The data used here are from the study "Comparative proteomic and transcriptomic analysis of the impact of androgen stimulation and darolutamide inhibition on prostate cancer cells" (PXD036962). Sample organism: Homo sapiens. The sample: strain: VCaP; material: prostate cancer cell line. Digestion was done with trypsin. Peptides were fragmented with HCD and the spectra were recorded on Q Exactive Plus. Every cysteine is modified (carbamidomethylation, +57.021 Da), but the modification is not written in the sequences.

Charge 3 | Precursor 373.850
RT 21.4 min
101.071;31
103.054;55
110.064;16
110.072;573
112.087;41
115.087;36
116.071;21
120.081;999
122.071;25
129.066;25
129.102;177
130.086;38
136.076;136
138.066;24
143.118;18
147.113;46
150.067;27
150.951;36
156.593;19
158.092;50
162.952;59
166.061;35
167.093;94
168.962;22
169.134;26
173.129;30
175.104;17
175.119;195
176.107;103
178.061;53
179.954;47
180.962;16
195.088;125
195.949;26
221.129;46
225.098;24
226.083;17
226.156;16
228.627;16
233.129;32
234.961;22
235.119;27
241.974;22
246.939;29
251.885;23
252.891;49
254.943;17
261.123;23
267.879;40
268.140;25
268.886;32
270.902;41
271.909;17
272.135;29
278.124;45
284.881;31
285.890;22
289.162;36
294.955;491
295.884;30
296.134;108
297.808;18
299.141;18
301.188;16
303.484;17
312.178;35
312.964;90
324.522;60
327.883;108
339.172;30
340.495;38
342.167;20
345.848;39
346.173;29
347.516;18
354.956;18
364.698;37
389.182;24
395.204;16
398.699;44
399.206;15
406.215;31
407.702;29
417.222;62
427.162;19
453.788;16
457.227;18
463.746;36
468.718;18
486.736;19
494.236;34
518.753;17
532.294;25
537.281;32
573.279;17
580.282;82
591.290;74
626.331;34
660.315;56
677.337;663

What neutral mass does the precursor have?
Result 1118.528 Da; calc: (m/z − 1.00728) × 3.

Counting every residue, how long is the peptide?
Its length is 9 residues.

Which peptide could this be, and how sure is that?
1. FTGHPYQNR [0.99]

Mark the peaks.
175.119 is y1, 289.162 is y2, 417.222 is y3, 580.282 is y4, 677.337 is y5, 339.172 is y5 2+, 407.702 is y6 2+, 486.736 is y8 2+, 158.092 is y1-NH3, 272.135 is y2-NH3, 660.315 is y5-NH3, 221.129 is a2, 167.093 is internal GH-CO, 195.088 is internal GH, 233.129 is internal PY-CO, 235.119 is internal HP, 261.123 is internal PY, 278.124 is internal TGH-H2O, 296.134 is internal TGH, 389.182 is internal PYQ, 101.071 is immonium Q, 110.072 is immonium H, 112.087 is immonium R-NH3, 120.081 is immonium F, 136.076 is immonium Y

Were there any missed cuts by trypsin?
Zero.

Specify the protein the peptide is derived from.
T-cell leukemia homeobox protein 1 (TLX1, P31314), residues 188 to 196.